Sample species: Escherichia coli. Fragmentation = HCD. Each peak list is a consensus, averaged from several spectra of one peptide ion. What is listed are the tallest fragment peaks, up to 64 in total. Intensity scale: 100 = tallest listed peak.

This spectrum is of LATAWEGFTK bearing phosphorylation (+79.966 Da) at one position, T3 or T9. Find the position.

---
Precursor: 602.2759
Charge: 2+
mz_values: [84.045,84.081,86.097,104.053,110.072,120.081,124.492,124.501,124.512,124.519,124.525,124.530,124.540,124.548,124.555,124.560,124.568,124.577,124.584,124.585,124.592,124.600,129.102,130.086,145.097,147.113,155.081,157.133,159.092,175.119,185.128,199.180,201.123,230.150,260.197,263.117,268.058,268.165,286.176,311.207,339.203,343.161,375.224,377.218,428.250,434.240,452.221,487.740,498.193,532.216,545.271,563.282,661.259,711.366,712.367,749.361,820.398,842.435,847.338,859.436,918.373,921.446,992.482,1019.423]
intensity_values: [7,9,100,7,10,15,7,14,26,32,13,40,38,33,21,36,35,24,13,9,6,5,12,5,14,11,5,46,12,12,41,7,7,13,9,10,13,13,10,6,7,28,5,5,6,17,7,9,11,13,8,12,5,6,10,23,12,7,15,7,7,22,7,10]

The site is T9: LATAWEGFT(+79.97)K. Fits T9, not T3: b(3)+ at 286.176, y(4)+ at 532.216 and y(6)+ at 847.338.

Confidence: confident
Assignments: 84.045: E-H2O immonium, 84.081: K-NH3 immonium, 86.097: L/I immonium, 120.081: F immonium, 129.102: y(1)-H2O+, 130.086: y(1)-NH3+, 147.113: y(1)+, 157.133: a(2)+, 159.092: W immonium, 185.128: b(2)+, 230.150: y(2)-H3PO4+, 268.165: b(3)-H2O+, 286.176: b(3)+, 339.203: b(4)-H2O+, 377.218: y(3)-H3PO4+, 434.240: y(4)-H3PO4+, 532.216: y(4)+, 563.282: y(5)-H3PO4+, 661.259: y(5)+, 749.361: y(6)-H3PO4+, 820.398: y(7)-H3PO4+, 847.338: y(6)+, 918.373: y(7)+, 921.446: y(8)-H3PO4+, 992.482: y(9)-H3PO4+, 1019.423: y(8)+